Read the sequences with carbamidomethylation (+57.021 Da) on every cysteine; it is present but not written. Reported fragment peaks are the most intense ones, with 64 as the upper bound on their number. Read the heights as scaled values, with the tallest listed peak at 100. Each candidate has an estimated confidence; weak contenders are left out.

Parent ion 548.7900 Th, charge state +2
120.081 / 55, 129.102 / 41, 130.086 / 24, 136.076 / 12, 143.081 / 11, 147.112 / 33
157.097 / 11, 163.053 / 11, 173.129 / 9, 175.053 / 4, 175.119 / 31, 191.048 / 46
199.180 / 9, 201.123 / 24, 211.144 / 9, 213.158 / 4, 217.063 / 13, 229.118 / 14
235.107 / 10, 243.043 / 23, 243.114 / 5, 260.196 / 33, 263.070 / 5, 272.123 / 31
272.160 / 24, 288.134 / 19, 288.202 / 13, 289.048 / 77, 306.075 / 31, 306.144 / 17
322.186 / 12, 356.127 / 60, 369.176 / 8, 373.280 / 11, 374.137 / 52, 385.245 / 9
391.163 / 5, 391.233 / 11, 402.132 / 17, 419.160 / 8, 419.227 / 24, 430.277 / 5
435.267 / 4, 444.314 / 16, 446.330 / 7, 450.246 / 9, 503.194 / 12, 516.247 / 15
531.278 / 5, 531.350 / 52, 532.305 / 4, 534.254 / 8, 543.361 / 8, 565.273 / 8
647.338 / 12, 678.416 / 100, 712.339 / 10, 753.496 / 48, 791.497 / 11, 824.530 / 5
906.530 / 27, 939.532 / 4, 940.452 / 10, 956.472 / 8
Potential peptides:
1. [Carbamyl]-M[Oxidation]DLFSALIK	0.90
Mods: carbamylation on the N-terminus and oxidation on M1
Elemental formula: C49H81N11O15S
Protein: (E3-independent) E2 ubiquitin-conjugating enzyme (UBE2O, Q9C0C9)
Location: 982-990
Taxon: Homo sapiens
Residues whose order the peaks leave open: none
Interpreted peaks: {"y1": 147.112, "y2": 260.196, "y3": 373.280, "y4": 444.314, "y5": 531.350, "y6": 678.416, "y7": 791.497, "y8": 906.530, "b1": 191.048, "b2": 306.075, "b3": 419.160, "y1-H2O": 129.102, "y1-NH3": 130.086, "a1": 163.053, "a3": 391.163, "internal SAL": 272.160, "internal FSA-H2O": 288.134, "internal FSA": 306.144, "internal SALI": 385.245, "internal LFSA": 419.227, "imm F": 120.081}

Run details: The sample is from Homo sapiens. Sample details: run type: fraction series; strain: HEK293; material: cells; dose: 250 µg peptide; fraction: 01. Cleavage enzyme: trypsin. Fragmentation by HCD.